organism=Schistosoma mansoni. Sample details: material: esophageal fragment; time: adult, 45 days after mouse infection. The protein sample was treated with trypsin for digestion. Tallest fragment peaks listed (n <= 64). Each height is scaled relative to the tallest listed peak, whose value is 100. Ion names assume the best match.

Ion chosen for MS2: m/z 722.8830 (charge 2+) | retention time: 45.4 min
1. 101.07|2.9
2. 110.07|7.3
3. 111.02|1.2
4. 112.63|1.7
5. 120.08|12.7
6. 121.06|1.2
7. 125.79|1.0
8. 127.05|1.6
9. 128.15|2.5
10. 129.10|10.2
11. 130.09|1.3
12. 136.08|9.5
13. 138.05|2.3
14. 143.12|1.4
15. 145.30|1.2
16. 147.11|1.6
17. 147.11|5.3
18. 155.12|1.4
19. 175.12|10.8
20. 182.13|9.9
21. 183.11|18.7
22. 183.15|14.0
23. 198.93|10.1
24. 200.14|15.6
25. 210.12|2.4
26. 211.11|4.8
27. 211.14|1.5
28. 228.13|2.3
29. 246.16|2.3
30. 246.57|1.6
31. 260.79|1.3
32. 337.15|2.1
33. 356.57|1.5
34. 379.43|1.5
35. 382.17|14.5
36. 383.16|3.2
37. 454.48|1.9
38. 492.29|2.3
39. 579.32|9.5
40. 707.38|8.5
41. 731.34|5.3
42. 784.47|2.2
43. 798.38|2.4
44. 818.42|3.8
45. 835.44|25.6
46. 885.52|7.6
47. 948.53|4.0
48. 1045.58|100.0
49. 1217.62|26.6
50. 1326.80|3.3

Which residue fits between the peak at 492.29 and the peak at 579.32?
The gap is 87.03, which matches serine (S), residue mass 87.03.

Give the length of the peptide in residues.
13 residues in total.

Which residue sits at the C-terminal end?
R (arginine).

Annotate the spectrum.
1045.58 = y9+ | 1217.62 = y11+ | 835.44 = y7+ | 200.14 = a2+ | 382.17 = b4-H2O+ | 183.15 = internal PI-CO | 120.08 = imm. F | 175.12 = y1+ | 579.32 = y5+ | 707.38 = y6+ | 211.11 = b2-NH3+ | 948.53 = y8+ | 818.42 = y7-NH3+ | 383.16 = b4-NH3+ | 101.07 = a1+ | 210.12 = b2-H2O+ | 228.13 = b2+ | 246.16 = y2+ | 492.29 = y4+ | 211.14 = internal PI

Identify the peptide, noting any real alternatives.
QVGDPIQQSFVAR, 0.99

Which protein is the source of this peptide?
ATP synthase-coupling factor 6, mitochondrial (A0A3Q0KUT8), residues 32 to 44.

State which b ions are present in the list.
b2.

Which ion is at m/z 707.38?
At m/z 707.38 the ion is y6+, which denotes the last 6 residues (QSFVAR), charge 1+.